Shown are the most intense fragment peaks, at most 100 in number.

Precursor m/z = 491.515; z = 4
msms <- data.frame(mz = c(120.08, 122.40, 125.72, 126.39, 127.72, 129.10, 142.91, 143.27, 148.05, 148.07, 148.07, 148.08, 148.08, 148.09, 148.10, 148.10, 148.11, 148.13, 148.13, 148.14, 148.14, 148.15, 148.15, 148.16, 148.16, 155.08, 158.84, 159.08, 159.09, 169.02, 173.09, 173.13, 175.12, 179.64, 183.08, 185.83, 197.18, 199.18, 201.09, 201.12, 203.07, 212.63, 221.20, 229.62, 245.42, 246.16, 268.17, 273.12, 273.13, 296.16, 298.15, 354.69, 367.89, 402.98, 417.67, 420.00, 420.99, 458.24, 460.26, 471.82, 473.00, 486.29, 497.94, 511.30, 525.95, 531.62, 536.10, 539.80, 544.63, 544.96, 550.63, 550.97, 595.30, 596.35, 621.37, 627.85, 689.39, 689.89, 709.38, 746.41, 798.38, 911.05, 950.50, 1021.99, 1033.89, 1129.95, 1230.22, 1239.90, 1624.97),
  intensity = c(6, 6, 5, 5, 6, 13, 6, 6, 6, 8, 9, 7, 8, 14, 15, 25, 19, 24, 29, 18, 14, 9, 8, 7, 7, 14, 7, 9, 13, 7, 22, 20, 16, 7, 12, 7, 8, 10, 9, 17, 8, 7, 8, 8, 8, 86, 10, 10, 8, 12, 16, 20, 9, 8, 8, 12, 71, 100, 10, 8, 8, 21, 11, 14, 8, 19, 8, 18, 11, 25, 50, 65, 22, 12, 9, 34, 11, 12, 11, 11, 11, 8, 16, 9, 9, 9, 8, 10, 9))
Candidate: EALGTNWLKLEIHPDAR
Confidence in the match: very high, 99%
Other possibilities: nothing close
Theoretical neutral mass: 1962.0323 Da; Share of listed intensity explained: 42%; Order not shown by the fragments: E1-A2, L10-E11, P14-D15
Assignments: y1 = 175.12; y2 = 246.16; y4 = 458.24; y4 2+ = 229.62; y5 = 595.30; y5 2+ = 298.15; y6 2+ = 354.69; y8 = 950.50; y9 2+ = 539.80; y10 2+ = 596.35; y11 2+ = 689.39; y12 2+ = 746.41; y12 3+ = 497.94; y13 3+ = 531.62; y14 3+ = 550.63; b2 = 201.09; b2-H2O = 183.08; b3-H2O = 296.16; a2 = 173.09; int(GTN) = 273.12; immonium W = 159.09; y14 3+ 13C = 550.97; y11 2+ 13C = 689.89

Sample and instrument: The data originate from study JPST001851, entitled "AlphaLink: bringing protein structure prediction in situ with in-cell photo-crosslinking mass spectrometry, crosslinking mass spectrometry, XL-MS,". This one is from Escherichia coli. The sample: run type: fraction series; strain: K12; material: cells; treatment: photo-leucine labelling and in-cell UV crosslinking; dose: 0.75 mM photo-leucine; time: 22 h growth; medium: M9 minimal medium with 0.2% glucose; extract: membrane fraction, crosslinked peptides enriched by SCX and SEC; fraction: SCX20_SEC10. For digestion, trypsin was used. Analysis was carried out on Orbitrap Fusion Lumos.